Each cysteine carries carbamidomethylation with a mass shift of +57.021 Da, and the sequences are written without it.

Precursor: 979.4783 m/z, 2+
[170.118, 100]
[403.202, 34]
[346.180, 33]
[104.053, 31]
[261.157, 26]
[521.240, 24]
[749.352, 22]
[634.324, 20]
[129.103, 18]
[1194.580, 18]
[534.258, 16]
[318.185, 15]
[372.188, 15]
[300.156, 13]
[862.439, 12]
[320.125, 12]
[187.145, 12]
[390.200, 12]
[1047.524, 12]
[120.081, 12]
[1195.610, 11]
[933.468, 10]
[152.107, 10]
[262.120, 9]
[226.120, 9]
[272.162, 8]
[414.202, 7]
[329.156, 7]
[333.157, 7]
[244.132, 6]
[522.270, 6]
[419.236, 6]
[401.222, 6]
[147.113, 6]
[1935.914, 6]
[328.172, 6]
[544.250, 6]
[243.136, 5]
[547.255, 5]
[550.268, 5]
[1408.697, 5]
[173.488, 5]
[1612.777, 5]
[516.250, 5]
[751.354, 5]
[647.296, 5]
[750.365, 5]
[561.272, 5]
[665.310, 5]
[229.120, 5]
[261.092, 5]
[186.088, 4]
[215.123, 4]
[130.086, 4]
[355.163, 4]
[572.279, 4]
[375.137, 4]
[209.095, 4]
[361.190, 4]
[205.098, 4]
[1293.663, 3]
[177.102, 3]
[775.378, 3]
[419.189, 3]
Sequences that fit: {"MK[+86.0368]GFDVFNALDLMENK": "90%"}
Formula: C87H136N20O27S2
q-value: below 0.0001
Protein's organism: Mus musculus
Measured neutral mass: 1956.942 Da
Residues the ladder does not order: M1-K2
What each peak is:
- imm M, 104.05
- imm F, 120.08
- y1-H2O, 129.10
- y1-NH3, 130.09
- y1, 147.11
- int(GF-CO), 177.10
- int(NA), 186.09
- int(GF), 205.10
- int(LD), 229.12
- y2-NH3, 244.13
- int(ME), 261.09
- y2, 261.16
- int(FN), 262.12
- int(K[+86.0368]G), 272.16
- int(ALD), 300.16
- a2, 318.19
- int(GFD), 320.13
- b2-H2O, 328.17
- b2-NH3, 329.16
- int(FNA), 333.16
- b2, 346.18
- int(VFN), 361.19
- y3-H2O, 372.19
- int(MEN), 375.14
- y3, 390.20
- b3, 403.20
- int(NALD), 414.20
- y4, 521.24
- int(K[+86.0368]GFD), 534.26
- b4, 550.27
- y5, 634.32
- b5-H2O, 647.30
- y6, 749.35
- y7, 862.44
- y8, 933.47
- y9, 1047.52
- y10, 1194.58
- y11, 1293.66
- y12, 1408.70
- y14, 1612.78

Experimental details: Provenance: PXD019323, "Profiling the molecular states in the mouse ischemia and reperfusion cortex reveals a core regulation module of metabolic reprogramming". The sample was sourced from Mus musculus. The peptides come from proteins digested with trypsin. Instrument and fragmentation method: Q Exactive Plus, HCD.